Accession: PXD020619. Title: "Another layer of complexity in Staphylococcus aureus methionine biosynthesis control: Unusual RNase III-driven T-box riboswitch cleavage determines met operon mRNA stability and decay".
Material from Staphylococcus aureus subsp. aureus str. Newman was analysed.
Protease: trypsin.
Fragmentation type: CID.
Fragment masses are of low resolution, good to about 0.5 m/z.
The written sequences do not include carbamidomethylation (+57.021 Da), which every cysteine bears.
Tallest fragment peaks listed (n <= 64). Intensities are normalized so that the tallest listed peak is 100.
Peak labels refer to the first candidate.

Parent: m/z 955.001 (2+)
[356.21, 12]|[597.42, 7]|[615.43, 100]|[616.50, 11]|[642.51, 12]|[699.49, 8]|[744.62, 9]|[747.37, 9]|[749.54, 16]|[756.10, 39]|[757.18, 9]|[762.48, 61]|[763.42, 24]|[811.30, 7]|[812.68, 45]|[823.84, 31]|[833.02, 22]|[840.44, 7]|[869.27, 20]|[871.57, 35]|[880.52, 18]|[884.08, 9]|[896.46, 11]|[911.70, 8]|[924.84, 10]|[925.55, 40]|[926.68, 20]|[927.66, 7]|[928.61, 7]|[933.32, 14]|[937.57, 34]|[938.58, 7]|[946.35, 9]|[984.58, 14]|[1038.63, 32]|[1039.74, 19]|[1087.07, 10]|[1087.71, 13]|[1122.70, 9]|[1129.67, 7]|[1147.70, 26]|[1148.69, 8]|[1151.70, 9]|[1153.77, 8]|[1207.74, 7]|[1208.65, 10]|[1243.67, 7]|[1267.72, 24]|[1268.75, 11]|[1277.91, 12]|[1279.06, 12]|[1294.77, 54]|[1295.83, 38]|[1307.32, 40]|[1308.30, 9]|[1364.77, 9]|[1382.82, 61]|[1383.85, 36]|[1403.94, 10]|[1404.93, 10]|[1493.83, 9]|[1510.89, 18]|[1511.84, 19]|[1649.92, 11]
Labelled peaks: 597.42 -> y5-H2O | 615.43 -> y5 | 616.50 -> y5 iso1 | 642.51 -> b6 | 756.10 -> y12++ | 762.48 -> y6 | 763.42 -> y6 iso1 | 812.68 -> y13++ | 869.27 -> y14++ | 871.57 -> b8 | 925.55 -> y7 | 926.68 -> y7 iso1 | 946.35 -> parent-H2O++ | 984.58 -> b9 | 1038.63 -> y8 | 1039.74 -> y8 iso1 | 1129.67 -> b10-H2O | 1147.70 -> b10 | 1148.69 -> b10 iso1 | 1153.77 -> y9 | 1267.72 -> y10 | 1268.75 -> y10 iso1 | 1294.77 -> b11 | 1295.83 -> b11 iso1 | 1364.77 -> y11-H2O | 1382.82 -> y11 | 1383.85 -> y11 iso1 | 1493.83 -> y12-NH3 | 1510.89 -> y12 | 1511.84 -> y12 iso1 | 1649.92 -> b14
Best candidate: TALLKDNDIYFPEELK
Assignment confidence: firm
Alternative assignments: none
Modified residues: none; Monoisotopic mass: 1907.9880 Da